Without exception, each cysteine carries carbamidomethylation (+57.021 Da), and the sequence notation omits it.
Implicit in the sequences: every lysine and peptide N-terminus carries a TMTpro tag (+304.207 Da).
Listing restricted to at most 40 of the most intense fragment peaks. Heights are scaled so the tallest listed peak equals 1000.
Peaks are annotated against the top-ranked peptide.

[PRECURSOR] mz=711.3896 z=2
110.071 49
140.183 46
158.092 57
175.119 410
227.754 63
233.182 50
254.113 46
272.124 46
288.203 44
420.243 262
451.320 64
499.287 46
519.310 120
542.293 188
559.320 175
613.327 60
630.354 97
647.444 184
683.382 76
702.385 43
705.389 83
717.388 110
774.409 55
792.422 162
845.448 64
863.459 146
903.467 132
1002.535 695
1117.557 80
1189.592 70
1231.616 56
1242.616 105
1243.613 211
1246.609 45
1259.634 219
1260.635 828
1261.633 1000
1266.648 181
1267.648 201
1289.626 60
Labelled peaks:
- 175.119: y1
- 288.203: y2
- 559.320: y5
- 630.354: y6
- 717.388: y7
- 903.467: y8
- 1002.535: y9
- 420.243: b1
- 519.310: b2
- 705.389: b3
- 792.422: b4
- 863.459: b5
- 158.092: y1-NH3
- 542.293: y5-NH3
- 613.327: y6-NH3
- 774.409: b4-H2O
- 845.448: b5-H2O
- 702.385: parent-H2O^2
- 254.113: int. PSS-H2O
- 272.124: int. PSS
Peptide call: DVWSAPSSLR
Confidence: firm
Bonds covered: 7 of 9 | Protein's organism: Homo sapiens | Precursor neutral mass: 1420.765 Da | Stretches of unproven order: P6-S8

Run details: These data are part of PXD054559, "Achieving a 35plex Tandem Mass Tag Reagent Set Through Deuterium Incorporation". Organism of origin: Homo sapiens. Recorded for this sample: material: cells. enzyme=trypsin. The data were collected using HCD fragmentation.